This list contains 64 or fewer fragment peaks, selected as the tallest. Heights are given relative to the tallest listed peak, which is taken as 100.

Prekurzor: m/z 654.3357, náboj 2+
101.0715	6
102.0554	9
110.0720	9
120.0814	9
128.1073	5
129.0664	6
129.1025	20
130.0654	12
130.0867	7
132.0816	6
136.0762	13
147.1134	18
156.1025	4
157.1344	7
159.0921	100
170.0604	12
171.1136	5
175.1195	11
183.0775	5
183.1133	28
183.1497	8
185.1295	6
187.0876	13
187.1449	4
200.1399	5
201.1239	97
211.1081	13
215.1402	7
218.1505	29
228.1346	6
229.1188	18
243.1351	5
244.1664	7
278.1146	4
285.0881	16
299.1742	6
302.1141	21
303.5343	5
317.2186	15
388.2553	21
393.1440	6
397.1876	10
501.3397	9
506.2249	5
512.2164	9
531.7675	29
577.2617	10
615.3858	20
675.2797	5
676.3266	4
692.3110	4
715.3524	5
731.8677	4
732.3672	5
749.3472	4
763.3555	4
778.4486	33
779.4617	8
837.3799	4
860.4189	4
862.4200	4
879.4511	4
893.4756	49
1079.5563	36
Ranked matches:
1. EVWDYNIAVAK: firm, 99%
Modified residues: none
Monoisotopic mass: 1306.6558 Da
Intensity explained: 72%
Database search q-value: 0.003
Precursor neutral mass: 1306.657 Da
Stretches of unproven order: E1-V2
Ion assignments:
159.0921 W immonium
201.1239 a2
893.4756 y8
1079.5563 y9
778.4486 y7
531.7675 y9-NH3(2+)
218.1505 y2
302.1141 internal WD
388.2553 y4
615.3858 y6
129.1025 y1-H2O
147.1134 y1
229.1188 b2
317.2186 y3
136.0762 Y immonium
211.1081 b2-H2O
397.1876 b3-H2O
512.2164 b4-H2O
501.3397 y5
102.0554 a1
130.0867 y1-NH3
157.1344 internal IA-CO
299.1742 internal NIA
185.1295 internal IA
393.1440 internal DYN
228.1346 internal NI
200.1399 y2-H2O
675.2797 b5-H2O
171.1136 internal AV
506.2249 internal DYNI
278.1146 internal YN

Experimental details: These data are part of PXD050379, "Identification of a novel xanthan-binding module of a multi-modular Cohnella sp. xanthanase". The sample derives from Cohnella sp. Recorded for this sample: strain: 56 VKM B-36720; genome: JAZDQE000000000; material: culture supernatant (secretome); extract: in-gel tryptic digest. The protease here was trypsin. Note that the data were acquired on Q Exactive HF with HCD fragmentation.